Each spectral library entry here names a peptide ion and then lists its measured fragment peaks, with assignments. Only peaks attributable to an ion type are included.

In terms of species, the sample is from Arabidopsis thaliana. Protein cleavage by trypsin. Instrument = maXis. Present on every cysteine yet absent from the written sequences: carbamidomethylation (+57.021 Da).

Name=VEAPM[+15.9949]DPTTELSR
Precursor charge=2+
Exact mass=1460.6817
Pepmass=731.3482
mz | relative abundance | label
581.774 | 999 | y10^2+
803.425 | 482 | y7
617.294 | 300 | y11^2+
918.455 | 233 | y8
1162.541 | 185 | y10
360.122 | 167 | int PM[+15.9949]D
549.773 | 138 | y10-64^2+
1065.486 | 105 | y9
1098.540 | 95 | y10-64
229.118 | 75 | b2
431.157 | 61 | int APM[+15.9949]D
605.325 | 59 | y5
300.155 | 45 | b3
245.095 | 42 | int PM[+15.9949]
1001.493 | 42 | y9-64
1233.575 | 41 | y11
572.773 | 38 | y10-18^2+
375.234 | 33 | y3
504.272 | 32 | y4
706.366 | 31 | y6
699.346 | 30 | precursor-64^2+
722.337 | 29 | precursor-18^2+
$$$$
Probability: 99%

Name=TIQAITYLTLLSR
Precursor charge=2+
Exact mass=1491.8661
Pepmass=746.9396
mz | relative abundance | label
966.564 | 999 | y8
865.518 | 555 | y7
1278.742 | 456 | y11
343.196 | 426 | b3
1150.671 | 345 | y10
1079.642 | 322 | y9
702.450 | 296 | y6
414.231 | 243 | b4
262.153 | 186 | y2
$$$$
Probability: 99%